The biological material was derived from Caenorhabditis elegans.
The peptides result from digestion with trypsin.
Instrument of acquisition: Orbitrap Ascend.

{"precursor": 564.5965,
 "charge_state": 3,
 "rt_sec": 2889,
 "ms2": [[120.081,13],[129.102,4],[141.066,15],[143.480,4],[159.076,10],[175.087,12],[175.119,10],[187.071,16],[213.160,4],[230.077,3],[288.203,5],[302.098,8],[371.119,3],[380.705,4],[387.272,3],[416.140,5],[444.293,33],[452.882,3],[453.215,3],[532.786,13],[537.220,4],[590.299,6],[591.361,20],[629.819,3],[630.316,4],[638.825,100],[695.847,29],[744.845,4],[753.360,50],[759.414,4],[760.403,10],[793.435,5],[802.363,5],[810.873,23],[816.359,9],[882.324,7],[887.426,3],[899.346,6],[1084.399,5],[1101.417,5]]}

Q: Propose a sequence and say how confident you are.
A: ADDNPDRDW[Oxidation]FGVIR
ID confidence: 0.90
Alternatives: none in contention

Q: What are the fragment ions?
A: [(120.081, "imm F"), (159.076, "a2"), (175.119, "y1"), (187.071, "b2"), (213.160, "internal VI"), (230.077, "internal DN"), (288.203, "y2"), (302.098, "b3"), (387.272, "y3"), (416.140, "b4"), (444.293, "y4"), (532.786, "y8 2+"), (590.299, "y9 2+"), (591.361, "y5"), (629.819, "y10-H2O 2+"), (630.316, "y10-NH3 2+"), (638.825, "y10 2+"), (695.847, "y11 2+"), (744.845, "y12-NH3 2+"), (753.360, "y12 2+"), (793.435, "y6"), (802.363, "y13-NH3 2+"), (810.873, "y13 2+"), (882.324, "b8-NH3"), (899.346, "b8"), (1084.399, "b9-NH3"), (1101.417, "b9")]

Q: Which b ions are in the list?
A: b2, b3, b4, b8 and b9.

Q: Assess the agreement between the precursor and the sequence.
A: Theoretical m/z 564.5973; mass error -1.3 ppm.